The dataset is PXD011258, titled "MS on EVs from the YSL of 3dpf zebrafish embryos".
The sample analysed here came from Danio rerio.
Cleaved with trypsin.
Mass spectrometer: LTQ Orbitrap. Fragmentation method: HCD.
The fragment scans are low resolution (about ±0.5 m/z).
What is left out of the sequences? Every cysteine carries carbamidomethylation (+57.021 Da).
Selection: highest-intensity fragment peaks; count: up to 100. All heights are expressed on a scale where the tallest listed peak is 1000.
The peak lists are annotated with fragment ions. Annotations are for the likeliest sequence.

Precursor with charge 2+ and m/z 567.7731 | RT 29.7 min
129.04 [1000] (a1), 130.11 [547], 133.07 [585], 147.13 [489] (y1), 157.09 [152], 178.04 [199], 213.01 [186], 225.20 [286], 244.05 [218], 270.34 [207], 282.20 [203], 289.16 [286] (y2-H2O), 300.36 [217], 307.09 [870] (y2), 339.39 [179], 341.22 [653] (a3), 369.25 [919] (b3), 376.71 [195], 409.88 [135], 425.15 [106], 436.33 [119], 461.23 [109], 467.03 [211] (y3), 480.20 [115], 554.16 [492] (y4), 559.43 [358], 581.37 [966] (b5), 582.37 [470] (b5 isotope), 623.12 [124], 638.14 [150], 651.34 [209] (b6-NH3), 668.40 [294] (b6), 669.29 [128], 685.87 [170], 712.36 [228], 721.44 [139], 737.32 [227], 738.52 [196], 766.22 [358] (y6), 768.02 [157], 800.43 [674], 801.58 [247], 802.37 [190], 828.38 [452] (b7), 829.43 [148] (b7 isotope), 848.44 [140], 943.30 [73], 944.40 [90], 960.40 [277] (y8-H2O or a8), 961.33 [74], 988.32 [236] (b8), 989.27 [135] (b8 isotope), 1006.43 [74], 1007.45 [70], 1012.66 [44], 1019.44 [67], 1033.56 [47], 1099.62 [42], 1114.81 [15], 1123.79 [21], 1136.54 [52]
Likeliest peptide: RLVPDSCCK
Posterior probability: 99%
Modifications: only the fixed ones
Chemical formula: C45H79N15O15S2
Theoretical neutral mass: 1133.5321 Da
Precursor neutral mass: 1133.532 Da
Stretches of unproven order: R1-V3, P4-D5